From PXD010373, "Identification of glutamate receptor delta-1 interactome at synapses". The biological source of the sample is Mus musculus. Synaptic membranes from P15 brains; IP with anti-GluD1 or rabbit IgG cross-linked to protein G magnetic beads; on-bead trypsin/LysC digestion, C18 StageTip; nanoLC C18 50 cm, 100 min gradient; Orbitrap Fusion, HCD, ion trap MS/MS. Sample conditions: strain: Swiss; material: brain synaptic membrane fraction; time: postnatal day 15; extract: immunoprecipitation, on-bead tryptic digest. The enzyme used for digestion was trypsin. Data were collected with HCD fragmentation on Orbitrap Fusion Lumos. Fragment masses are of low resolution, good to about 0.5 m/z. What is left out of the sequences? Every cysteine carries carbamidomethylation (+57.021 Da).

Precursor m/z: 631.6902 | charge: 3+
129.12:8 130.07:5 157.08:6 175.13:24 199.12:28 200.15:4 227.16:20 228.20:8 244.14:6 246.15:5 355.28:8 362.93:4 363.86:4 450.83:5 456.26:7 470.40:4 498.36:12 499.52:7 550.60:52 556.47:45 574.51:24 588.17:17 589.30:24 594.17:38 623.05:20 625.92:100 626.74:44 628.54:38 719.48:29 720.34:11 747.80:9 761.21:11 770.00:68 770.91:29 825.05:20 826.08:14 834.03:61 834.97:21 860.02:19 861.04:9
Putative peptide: LLQTGQEKPRPGAWRR
Certainty: 99%
Modifications: none | Error: -0.3 ppm | Bonds covered: 6 of 15 | Organism: Mus musculus | Neutral mass: 1892.049 Da | Stretches of unproven order: G5-G12, A13-R15
Assignments:
129.12 8 none
130.07 5 none
157.08 6 y1-H2O
175.13 24 y1
199.12 28 a2
200.15 4 none
227.16 20 b2
228.20 8 none
244.14 6 none
246.15 5 none
355.28 8 b3
362.93 4 none
363.86 4 none
450.83 5 none
456.26 7 b4
470.40 4 none
498.36 12 b9 2+ or y8 2+
499.52 7 none
550.60 52 none
556.47 45 y14 3+
574.51 24 none
588.17 17 y4
589.30 24 none
594.17 38 y15 3+
623.05 20 none
625.92 100 p-H2O 3+
626.74 44 none
628.54 38 none
719.48 29 y12 2+
720.34 11 none
747.80 9 none
761.21 11 none
770.00 68 y13 2+
770.91 29 none
825.05 20 y14-H2O 2+
826.08 14 none
834.03 61 y14 2+
834.97 21 none
860.02 19 b15 2+
861.04 9 none